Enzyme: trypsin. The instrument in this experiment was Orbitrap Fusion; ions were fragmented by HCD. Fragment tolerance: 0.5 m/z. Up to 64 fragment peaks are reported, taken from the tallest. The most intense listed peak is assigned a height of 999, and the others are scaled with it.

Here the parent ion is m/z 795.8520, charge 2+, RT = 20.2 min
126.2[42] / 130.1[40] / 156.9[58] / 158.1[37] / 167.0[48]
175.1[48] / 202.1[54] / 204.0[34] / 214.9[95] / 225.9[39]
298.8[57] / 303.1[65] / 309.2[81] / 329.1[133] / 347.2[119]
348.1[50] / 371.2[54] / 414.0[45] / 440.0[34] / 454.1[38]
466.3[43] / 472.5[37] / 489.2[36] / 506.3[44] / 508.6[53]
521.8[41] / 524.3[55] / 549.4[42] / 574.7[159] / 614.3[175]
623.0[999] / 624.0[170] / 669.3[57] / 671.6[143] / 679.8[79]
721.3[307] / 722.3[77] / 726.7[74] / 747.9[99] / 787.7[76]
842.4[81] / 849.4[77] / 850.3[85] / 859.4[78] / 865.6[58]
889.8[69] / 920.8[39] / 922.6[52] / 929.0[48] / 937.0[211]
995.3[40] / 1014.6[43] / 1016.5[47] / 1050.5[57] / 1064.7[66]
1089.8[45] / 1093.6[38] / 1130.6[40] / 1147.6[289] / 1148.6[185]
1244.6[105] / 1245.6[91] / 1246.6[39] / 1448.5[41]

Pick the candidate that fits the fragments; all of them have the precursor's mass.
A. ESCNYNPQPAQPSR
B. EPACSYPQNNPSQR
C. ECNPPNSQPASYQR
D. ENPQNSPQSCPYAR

ECNPPNSQPASYQR, choice C. Matched ions (b and y): 1 for A, 3 for B, 13 for C and 2 for D.

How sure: secure
Interpreted peaks:
m/z 175.1: y1
m/z 303.1: y2
m/z 466.3: y3
m/z 721.3: y6
m/z 849.4: y7
m/z 1050.5: y9
m/z 1147.6: y10
m/z 574.7: y10++
m/z 1244.6: y11
m/z 623.0: y11++
m/z 679.8: y12++
m/z 347.2: b3
m/z 1130.6: y10-NH3
m/z 214.9: b2-H2O
m/z 329.1: b3-H2O
m/z 524.3: b5-NH3
m/z 722.3: y6 13C
m/z 1148.6: y10 13C
m/z 1245.6: y11 13C